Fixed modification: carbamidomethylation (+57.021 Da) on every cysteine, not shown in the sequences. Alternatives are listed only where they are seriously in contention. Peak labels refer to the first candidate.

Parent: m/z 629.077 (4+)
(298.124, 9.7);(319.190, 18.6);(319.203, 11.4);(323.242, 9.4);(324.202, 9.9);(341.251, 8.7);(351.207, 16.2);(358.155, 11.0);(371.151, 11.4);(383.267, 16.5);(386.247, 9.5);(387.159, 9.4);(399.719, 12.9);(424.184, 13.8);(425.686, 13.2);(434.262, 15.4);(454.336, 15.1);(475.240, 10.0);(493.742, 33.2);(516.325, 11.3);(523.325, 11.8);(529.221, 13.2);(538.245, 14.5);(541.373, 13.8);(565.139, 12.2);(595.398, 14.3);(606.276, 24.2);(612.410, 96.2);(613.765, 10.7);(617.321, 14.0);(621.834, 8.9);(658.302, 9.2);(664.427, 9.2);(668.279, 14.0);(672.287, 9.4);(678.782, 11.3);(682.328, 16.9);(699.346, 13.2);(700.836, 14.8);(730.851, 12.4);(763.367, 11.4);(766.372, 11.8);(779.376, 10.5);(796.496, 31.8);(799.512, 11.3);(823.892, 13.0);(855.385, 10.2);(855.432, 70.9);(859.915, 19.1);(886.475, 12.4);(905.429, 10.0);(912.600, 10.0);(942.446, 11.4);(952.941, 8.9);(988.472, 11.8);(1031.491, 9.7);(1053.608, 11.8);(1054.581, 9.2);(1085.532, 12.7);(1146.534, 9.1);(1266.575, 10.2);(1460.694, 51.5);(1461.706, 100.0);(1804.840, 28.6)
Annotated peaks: 319.203 y3+; 699.346 y6+; 855.432 y8+; 493.742 y9++; 1085.532 y10+; 682.328 y12++; 1460.694 y13+; 730.851 y13++; 766.372 y14++; 823.892 y15++; 1804.840 y17+; 658.302 y19+++; 341.251 b3+; 454.336 b4+; 541.373 b5+; 612.410 b6+; 796.496 b8+; 434.262 b9++; 1053.608 b11+; 942.446 y18-H2O++; 323.242 b3-H2O+; 475.240 internal-PMFV; 606.276 internal-PMFVM
Best match: KVIISAPSADAPMFVMGVNHETAK, 0.99
Elemental formula: C111H181N29O33S2; Theoretical neutral mass: 2512.2818 Da; Share of listed intensity explained: 48%; Backbone bonds with an ion: 15 of 23; Observed mass: 2512.279 Da

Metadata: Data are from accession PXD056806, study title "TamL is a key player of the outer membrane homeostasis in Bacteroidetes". The sample was sourced from Flavobacterium johnsoniae. Recorded for this sample: medium: CYE medium. The enzyme used for digestion was trypsin. Instrument = timsTOF Pro.